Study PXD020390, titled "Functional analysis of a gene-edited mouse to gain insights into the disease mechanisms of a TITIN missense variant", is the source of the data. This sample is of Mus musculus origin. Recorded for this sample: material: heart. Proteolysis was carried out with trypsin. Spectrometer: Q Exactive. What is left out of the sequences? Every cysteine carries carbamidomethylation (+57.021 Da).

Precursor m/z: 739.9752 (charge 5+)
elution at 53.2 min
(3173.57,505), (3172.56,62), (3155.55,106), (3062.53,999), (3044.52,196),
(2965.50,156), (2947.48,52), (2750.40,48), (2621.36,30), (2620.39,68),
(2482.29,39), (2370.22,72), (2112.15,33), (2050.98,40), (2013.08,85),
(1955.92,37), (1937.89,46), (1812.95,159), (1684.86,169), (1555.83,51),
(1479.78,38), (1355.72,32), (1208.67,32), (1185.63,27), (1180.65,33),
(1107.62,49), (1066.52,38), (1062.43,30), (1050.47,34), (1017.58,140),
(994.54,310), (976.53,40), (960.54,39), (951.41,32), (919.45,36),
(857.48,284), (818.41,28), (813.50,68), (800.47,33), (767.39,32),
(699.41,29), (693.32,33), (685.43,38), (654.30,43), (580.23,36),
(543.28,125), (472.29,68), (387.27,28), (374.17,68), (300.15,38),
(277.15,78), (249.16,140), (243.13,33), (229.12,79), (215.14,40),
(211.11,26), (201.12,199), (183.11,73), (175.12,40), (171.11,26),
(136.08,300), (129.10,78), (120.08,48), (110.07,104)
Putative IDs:
  EVYLEPSEEHIEEVSLKEEAFTIHGTNLPVTR, 99%
Mods: none
Elemental formula: C164H255N41O56
Calculated monoisotopic mass: 3694.8366 Da
From protein: Laminin subunit alpha-2 (Lama2, Q60675)
Protein's organism: Mus musculus
Measured neutral mass: 3694.840 Da
Stretches of unproven order: E1-V2, Y3-E5, H10-I11, S15-L16, E19-A20, N27-L28, P29-T31
Peak labels:
175.12,y_1
472.29,y_4
699.41,y_6
800.47,y_7
857.48,y_8
994.54,y_9
1107.62,y_10
1208.67,y_11
1355.72,y_12
1555.83,y_14
1684.86,y_15
1812.95,y_16
2013.08,y_18
2112.15,y_19
2370.22,y_21
1185.63,y_21++
2620.39,y_23
2965.50,y_26
3062.53,y_27
229.12,b_2
818.41,b_7
976.53,y_9-H2O
2947.48,y_26-H2O
3044.52,y_27-H2O
3173.57,y_28-H2O
211.11,b_2-H2O
374.17,b_3-H2O
201.12,a_2
215.14,int(TI)
243.13,int(LE)
249.16,int(YL-CO)
277.15,int(YL)
580.23,int(PSEEH)
693.32,int(PSEEHI)
110.07,immonium H
120.08,immonium F
136.08,immonium Y